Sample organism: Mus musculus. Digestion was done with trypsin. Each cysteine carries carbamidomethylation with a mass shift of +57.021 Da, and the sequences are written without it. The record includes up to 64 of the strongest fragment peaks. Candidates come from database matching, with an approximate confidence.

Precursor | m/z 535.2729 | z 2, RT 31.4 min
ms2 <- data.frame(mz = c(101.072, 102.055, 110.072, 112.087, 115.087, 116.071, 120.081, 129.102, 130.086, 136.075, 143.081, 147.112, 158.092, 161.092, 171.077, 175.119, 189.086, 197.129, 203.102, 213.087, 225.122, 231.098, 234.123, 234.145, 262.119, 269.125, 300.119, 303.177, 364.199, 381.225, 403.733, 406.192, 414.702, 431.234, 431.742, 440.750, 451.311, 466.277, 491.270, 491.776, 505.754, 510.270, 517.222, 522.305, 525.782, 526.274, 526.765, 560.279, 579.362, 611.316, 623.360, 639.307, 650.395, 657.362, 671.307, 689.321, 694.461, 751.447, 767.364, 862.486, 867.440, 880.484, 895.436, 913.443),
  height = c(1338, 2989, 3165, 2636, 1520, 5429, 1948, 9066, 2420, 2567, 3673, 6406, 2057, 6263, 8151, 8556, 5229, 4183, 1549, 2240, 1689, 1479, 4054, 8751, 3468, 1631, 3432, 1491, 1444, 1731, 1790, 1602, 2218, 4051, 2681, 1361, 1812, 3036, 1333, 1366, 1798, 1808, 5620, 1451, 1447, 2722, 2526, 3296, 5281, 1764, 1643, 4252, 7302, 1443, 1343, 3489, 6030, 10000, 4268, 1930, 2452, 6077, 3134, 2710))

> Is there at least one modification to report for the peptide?
Yes, this peptide has cyclisation to pyroglutamate on the N-terminus.

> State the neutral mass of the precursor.
1068.531 Da, where the mass equals 2 times (m/z − 1.00728).

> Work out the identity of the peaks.
y1 +R	175.119
y2 +Q	303.177
y3 +Q	431.234
y4 +E	560.279
y5 +E	689.321
b2 +(-17.03)-QL	225.122
b3 +R	381.225
b4 +E	510.270
b5 +E	639.307
b6 +Q	767.364
b7 +Q	895.436
y1-NH3	158.092
y5-H2O	671.307
y6-NH3 2+	414.702
b3-NH3	364.199
a2	197.129
a5	611.316
p-H2O 2+	526.274
p-NH3 2+	526.765
Imm-Q	101.072
Imm-E	102.055
Imm-R-NH3	112.087

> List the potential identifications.
(-17.03)-QLREEQQR - 0.99
Probable second peptide in the scan: STETALYRK [z=2] - y1 147.112, b2 189.086, y3 466.277, y4 579.362, y5 650.395, y6 751.447, y7 880.484